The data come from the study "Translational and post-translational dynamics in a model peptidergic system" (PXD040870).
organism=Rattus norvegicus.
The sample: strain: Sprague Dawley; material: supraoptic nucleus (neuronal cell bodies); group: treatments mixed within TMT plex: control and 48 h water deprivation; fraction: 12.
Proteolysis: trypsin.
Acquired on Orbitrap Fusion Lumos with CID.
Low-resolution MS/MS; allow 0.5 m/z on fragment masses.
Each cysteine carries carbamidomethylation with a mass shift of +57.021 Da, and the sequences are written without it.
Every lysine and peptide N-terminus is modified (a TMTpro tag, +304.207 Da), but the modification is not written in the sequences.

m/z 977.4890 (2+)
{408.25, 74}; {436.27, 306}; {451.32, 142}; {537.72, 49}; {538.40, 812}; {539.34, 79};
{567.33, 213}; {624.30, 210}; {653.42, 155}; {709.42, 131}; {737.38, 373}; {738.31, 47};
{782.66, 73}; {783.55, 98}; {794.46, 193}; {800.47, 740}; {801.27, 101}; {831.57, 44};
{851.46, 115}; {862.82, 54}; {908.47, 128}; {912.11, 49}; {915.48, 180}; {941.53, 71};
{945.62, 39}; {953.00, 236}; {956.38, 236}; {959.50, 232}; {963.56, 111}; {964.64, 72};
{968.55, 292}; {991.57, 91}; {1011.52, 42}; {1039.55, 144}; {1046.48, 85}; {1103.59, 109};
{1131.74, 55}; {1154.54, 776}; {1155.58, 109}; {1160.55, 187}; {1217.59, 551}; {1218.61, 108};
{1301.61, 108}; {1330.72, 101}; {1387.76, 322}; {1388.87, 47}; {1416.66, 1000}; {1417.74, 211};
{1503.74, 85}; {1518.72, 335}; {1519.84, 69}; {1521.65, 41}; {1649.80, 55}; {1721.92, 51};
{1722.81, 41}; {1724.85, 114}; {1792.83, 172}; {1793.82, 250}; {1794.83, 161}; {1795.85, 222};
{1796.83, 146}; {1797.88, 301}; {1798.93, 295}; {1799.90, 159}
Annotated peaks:
- y1 +K, 451.32
- y2 +S, 538.40
- y3 +D, 653.42
- y4 +F, 800.47
- y5 +D, 915.48
- y6 +M, 1046.48
- y7 +G, 1103.59
- y8 +G, 1160.55
- y9 +G, 1217.59
- y10 +L, 1330.72
- y11 +G, 1387.76
- y12 +M, 1518.72
- b1 +M, 436.27
- b2 +M, 567.33
- b3 +G, 624.30
- b4 +L, 737.38
- b5 +G, 794.46
- b6 +G, 851.46
- b7 +G, 908.47
- b8 +M, 1039.55
- b9 +D, 1154.54
- b10 +F, 1301.61
- b11 +D, 1416.66
- b12 +S, 1503.74
- a1, 408.25
- a4, 709.42
- a8, 1011.52
- precursor-H2O++, 968.55
- b4 iso1, 738.31
- b9 iso1, 1155.58
- y9 iso1, 1218.61
- y11 iso1, 1388.87
- b11 iso1, 1417.74
- y12 iso1, 1519.84
Peptide call: MMGLGGGMDFDSK - 99%
Chemical formula: C71[13C]14H138N16[15N]4O25S3 | Precursor mass error: -1.1 ppm | Intensity explained: 70% | Bonds covered: 12 of 12 | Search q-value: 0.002 | Protein: NAD-dependent protein deacetylase sirtuin-2 (Sirt2, Q5RJQ4) | Location: 263-275 | Taxon: Rattus norvegicus | Observed mass: 1952.963 Da